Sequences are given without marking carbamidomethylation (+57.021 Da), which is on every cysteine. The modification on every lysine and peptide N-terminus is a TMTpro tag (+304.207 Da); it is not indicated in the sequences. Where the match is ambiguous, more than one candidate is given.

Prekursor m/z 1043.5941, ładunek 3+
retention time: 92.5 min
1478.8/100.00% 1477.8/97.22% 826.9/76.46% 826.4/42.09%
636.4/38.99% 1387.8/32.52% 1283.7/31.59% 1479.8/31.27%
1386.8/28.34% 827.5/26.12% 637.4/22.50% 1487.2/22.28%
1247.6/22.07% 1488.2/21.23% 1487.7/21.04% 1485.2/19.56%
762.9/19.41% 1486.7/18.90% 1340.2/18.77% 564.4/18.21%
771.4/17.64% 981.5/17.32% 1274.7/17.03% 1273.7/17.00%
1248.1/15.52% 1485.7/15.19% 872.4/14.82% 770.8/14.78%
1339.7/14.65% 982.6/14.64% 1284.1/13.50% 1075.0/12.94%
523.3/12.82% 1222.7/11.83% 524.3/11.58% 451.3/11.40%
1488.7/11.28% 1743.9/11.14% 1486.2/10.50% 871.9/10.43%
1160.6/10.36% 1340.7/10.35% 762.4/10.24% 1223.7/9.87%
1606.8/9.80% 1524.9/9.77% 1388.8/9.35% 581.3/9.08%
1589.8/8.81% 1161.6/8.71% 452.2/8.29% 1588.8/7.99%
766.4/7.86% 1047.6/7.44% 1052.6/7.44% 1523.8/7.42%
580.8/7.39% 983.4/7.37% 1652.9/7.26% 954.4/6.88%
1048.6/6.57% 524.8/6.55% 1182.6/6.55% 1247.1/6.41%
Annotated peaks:
451.3,y1 +K
564.4,y2 +I
766.4,y4 +SD
981.5,y7 +GSA
1052.6,y8 +A
1222.7,y10 +GL
1477.8,y13 +PSA
872.4,y15++ +HQ
1247.6,y22++
523.3,b2 +FA
636.4,b3 +L
1047.6,b7
1160.6,b8 +I
580.8,b8++
1273.7,b9 +L
1386.8,b10 +I
1523.8,b11 +H
762.9,b11++
826.9,b12++ +Q
954.4,b15++ +PSA
1075.0,b18++ +GLA
1182.6,b21++ +GSA
1283.7,b23++ +SD
1340.2,b24++ +I
1588.8,y14-NH3
1161.6,b8 13C
1223.7,y10 13C
1478.8,y13 13C
1589.8,y14-NH3 13C
Peptide call: FALPNAEILIHQPSAGLAGSASDIK (0.99)
Chemical formula: C129[13C]14H232N32[15N]4O41; Intensity explained: 55%; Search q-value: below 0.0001; Taxon: Streptomyces formicae; Order not fixed by the main ion series: F1-A2, P4-E7, P13-A15, G16-L17, G19-A21, S22-D23

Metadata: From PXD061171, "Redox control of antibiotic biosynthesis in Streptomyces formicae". Organism of origin: Streptomyces formicae. Sample conditions: material: whole-cell biomass; medium: SFM agar; time: 5 days growth. Digestion of the proteins employed trypsin. The mass spectrometer used was Orbitrap Eclipse, with CID as the fragmentation method. Fragment tolerance: 0.5 m/z.